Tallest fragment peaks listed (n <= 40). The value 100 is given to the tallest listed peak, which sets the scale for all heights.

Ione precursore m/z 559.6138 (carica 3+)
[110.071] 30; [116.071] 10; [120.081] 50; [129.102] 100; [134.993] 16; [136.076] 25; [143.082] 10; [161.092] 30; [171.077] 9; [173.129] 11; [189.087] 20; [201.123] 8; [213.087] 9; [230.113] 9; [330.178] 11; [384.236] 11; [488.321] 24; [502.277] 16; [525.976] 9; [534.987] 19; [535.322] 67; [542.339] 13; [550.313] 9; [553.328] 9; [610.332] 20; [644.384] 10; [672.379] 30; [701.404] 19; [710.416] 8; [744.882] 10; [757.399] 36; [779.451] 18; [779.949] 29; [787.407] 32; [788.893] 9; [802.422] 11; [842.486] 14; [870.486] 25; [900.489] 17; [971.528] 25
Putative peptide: TSEEMKAIDGLNRNV
How sure: very high
Mods: none
Molecular formula: C68H117N21O26S
Monoisotopic mass: 1675.8199 Da
Mass error: -0.2 ppm
Order not fixed by the main ion series: T1-S2, E3-M5, G10-L11, N12-V15
Peaks accounted for:
787.407: y7
672.379: y6
161.092: a2
971.528: y9
189.087: b2
900.489: y8
502.277: y4
384.236: int LNR
744.882: y13++
550.313: y10++
171.077: b2-H2O

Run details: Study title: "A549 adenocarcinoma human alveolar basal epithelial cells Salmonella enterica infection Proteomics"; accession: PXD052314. Organisms in this study: Escherichia coli and Homo sapiens. The study asks whether proteasome-derived peptides act as antimicrobial defense peptides and how proteasome composition changes during bacterial infection. A549 lung epithelial cells were infected with Salmonella enterica for 1 or 4 hours in triplicate and analysed by whole-cell shotgun proteomics, peptidomics of proteasome-derived peptides (MAPP) and proteasome pull-down proteomics. The workflow contained no protease digestion step. Fragmentation was carried out by HCD, with Orbitrap Exploris 480 as the instrument.